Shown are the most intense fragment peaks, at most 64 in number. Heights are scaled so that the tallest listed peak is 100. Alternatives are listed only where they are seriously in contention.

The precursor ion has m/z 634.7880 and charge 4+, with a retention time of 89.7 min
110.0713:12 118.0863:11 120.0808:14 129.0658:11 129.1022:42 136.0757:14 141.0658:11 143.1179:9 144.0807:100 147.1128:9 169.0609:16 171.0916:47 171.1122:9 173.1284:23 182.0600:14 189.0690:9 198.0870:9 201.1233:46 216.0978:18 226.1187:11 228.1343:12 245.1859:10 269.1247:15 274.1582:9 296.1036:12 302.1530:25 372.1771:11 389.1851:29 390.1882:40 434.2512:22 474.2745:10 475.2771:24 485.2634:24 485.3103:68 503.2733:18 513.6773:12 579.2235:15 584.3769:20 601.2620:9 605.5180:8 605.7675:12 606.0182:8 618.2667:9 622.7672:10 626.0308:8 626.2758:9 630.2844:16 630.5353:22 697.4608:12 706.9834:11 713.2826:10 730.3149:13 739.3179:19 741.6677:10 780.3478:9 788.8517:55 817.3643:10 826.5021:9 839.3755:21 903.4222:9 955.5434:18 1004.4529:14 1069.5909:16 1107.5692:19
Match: QGGASQSDKTPEELFHPLGADSQV plus a potassium ion in place of a proton (+37.956 Da), site not determined
Estimated confidence: 40%
Competing matches: none
Precursor neutral mass: 2535.123 Da
Assigned peaks:
| m/z | ion |
|---|---|
| 110.0713 | imm. H |
| 118.0863 | y1 |
| 120.0808 | imm. F |
| 169.0609 | b2-NH3 |
| 228.1343 | y2-H2O |
| 630.2844 | p-H2O++++ |
| 630.5353 | p-NH3++++ |
| 713.2826 | b8-H2O |
| 741.6677 | y20+++ |
| 788.8517 | y14++ |
| 839.3755 | y15++ |
| 903.4222 | y16++ |
| 1004.4529 | y18++ |

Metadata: The sample is from Bos taurus. Rod outer segments in LiP buffer, calmodulin titration, 5 min proteinase K or water, boiled, deoxycholate, TCEP/iodoacetamide, trypsin/Lys-C, C18 cleanup; Easy-nLC 1200 C18 120 min gradient, Orbitrap Exploris 480, 41-window DIA; pooled DDA for library. Cleavage enzyme: trypsin. Tandem mass spectra were obtained on Orbitrap Exploris 480 by means of HCD fragmentation.